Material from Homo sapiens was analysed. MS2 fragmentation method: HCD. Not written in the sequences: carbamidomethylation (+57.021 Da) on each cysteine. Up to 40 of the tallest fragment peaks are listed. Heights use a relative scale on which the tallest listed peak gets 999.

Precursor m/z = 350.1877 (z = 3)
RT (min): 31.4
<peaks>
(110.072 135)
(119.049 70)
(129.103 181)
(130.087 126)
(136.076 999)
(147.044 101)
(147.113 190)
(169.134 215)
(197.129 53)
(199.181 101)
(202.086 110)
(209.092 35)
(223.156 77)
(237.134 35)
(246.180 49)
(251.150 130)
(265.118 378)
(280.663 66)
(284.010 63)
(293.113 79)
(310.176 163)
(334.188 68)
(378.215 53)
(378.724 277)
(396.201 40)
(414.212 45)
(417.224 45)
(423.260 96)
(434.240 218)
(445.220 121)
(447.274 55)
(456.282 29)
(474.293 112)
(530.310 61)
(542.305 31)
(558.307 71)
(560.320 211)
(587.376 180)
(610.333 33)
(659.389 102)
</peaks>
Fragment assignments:
147.113  y1 +K
310.176  y2 +Y
423.260  y3 +L
560.320  y4 +H
280.663  y4 2+
659.389  y5 +V
378.724  y6 2+ +P
293.113  b2 +YE
129.103  y1-H2O
130.087  y1-NH3
542.305  y4-H2O
434.240  y7-H2O 2+
265.118  a2
169.134  PV-CO internal
197.129  PV internal
223.156  HL-CO internal
237.134  VH internal
251.150  HL internal
334.188  PVH internal
414.212  HLY internal
447.274  PVHL internal
610.333  PVHLY internal
110.072  H immonium
136.076  Y immonium
Putative peptide: YEPVHLYK
Confidence in the match: 0.99
Runners-up: none found
PTMs: none; Calculated mass: 1047.5389 Da; Precursor mass error: +2.2 ppm; Explained intensity: 76%; Backbone bonds with an ion: 6 of 7; Source protein: 5'-nucleotidase domain-containing protein 3 (NT5DC3, Q86UY8); Taxon: Homo sapiens; Order not shown by the fragments: Y1-E2